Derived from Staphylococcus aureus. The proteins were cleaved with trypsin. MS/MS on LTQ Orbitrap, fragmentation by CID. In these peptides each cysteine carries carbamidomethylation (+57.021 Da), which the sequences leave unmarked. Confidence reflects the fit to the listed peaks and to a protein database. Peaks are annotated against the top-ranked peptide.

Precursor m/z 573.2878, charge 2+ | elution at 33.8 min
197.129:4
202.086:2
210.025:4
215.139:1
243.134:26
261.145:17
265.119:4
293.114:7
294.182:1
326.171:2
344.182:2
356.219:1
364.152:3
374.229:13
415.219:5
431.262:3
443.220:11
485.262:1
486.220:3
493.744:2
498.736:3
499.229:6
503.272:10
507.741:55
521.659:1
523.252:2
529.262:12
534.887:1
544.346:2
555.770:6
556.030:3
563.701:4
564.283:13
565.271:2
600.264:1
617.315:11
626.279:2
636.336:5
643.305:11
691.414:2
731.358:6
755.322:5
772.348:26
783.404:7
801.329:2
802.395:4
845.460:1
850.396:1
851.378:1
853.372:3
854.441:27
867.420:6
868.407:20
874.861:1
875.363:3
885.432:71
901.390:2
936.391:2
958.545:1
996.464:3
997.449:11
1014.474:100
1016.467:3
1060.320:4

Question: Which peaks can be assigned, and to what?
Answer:
m/z 261.145: y2
m/z 374.229: y3
m/z 503.272: y4
m/z 617.315: y5
m/z 731.358: y6
m/z 802.395: y7
m/z 215.139: b2
m/z 344.182: b3
m/z 415.219: b4
m/z 529.262: b5
m/z 643.305: b6
m/z 772.348: b7
m/z 885.432: b8
m/z 1014.474: b9
m/z 243.134: y2-H2O
m/z 356.219: y3-H2O
m/z 485.262: y4-H2O
m/z 197.129: b2-H2O
m/z 326.171: b3-H2O
m/z 626.279: b6-NH3
m/z 755.322: b7-NH3
m/z 867.420: b8-H2O
m/z 868.407: b8-NH3
m/z 996.464: b9-H2O
m/z 997.449: b9-NH3
m/z 564.283: precursor-H2O^2
m/z 486.220: int(NEIE)

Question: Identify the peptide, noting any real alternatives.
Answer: ITEANNEIEL - 0.99

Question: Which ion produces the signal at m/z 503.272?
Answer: The ion at m/z 503.272 is y4, corresponding to the last 4 residues (EIEL), charge 1+.

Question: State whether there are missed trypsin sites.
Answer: No missed sites.

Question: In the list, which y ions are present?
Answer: y2, y3, y4, y5, y6 and y7.